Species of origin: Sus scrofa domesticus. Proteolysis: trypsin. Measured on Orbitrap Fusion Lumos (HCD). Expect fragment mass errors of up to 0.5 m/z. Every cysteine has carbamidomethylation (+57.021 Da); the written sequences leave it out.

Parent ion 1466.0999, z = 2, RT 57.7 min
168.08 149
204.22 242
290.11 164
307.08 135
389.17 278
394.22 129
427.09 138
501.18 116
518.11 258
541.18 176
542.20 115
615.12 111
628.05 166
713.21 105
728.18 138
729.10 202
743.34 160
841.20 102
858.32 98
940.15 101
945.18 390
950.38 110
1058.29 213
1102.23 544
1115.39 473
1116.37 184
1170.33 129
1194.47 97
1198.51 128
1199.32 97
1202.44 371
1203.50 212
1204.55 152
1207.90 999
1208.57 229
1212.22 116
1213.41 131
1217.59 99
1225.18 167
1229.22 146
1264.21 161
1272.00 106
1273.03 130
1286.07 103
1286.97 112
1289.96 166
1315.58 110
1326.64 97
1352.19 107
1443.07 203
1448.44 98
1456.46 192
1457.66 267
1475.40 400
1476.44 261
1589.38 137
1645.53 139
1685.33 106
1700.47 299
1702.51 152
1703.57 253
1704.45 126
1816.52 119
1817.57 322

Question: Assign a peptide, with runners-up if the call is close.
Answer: {"DICEPNPCENGGICLSGLSDDSFSCK": "99%"}

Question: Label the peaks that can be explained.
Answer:
mz,ion
290.11,y2-NH3
307.08,y2
389.17,b3
394.22,y3
518.11,b4
541.18,y4
615.12,b5
628.05,y5
729.10,b6
743.34,y6
841.20,y7-NH3
858.32,y7
945.18,y8
1058.29,y9
1102.23,y20 2+
1115.39,y10 or b9
1202.44,y11
1203.50,y11 iso1
1207.90,y22 2+
1212.22,b10-NH3
1229.22,b10
1272.00,y23 2+
1315.58,y12
1352.19,y24 2+
1456.46,b13
1475.40,y13
1476.44,y13 iso1
1645.53,y15
1702.51,y16
1816.52,b16 or y17

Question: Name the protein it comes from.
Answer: EGF-like repeat and discoidin I-like domain-containing protein 3 (EDIL3, A0A8D0HYM5), residues 24 to 49 (other genes whose proteins hold it: 7).

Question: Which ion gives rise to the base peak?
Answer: That peak, m/z 1207.90, is y22 2+: the last 22 residues (PNPCENGGICLSGLSDDSFSCK), charge 2+.

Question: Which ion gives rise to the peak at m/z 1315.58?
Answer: m/z 1315.58 corresponds to y12, i.e. the last 12 residues (LSGLSDDSFSCK), charge 1+.